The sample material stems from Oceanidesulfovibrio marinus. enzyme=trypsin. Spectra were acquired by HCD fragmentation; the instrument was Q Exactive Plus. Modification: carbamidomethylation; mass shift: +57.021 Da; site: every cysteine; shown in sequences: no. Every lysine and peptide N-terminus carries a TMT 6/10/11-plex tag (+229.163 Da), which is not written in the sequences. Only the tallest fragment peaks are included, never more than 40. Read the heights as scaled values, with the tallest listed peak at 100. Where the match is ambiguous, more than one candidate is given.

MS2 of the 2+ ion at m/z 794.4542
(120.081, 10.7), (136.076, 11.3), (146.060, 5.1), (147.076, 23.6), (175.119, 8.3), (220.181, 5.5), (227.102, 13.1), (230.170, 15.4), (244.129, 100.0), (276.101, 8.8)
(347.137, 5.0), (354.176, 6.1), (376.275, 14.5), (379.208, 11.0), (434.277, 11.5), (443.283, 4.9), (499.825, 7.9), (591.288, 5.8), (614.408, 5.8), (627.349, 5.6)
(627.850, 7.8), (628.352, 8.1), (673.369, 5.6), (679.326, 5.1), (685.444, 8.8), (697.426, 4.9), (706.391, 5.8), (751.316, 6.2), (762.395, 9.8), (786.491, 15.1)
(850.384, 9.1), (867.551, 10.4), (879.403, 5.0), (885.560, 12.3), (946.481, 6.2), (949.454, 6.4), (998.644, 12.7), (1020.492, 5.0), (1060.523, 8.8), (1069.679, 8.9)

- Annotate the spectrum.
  {"244.13": "y2", "147.08": "y1", "230.17": "intact tag", "786.49": "b6", "227.10": "y2-NH3", "998.64": "b8", "885.56": "b7", "867.55": "b7-H2O", "1069.68": "b9", "276.10": "int M(ox)Q", "685.44": "b5", "354.18": "y3-H2O", "614.41": "b4", "347.14": "int AM(ox)Q"}

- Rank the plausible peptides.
  LASLATVLAM(ox)QPQ (confidence 99%)

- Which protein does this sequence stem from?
  ABC transporter ATP-binding protein (DQK91_17485, A0A6P1ZC65), residues 147 to 159.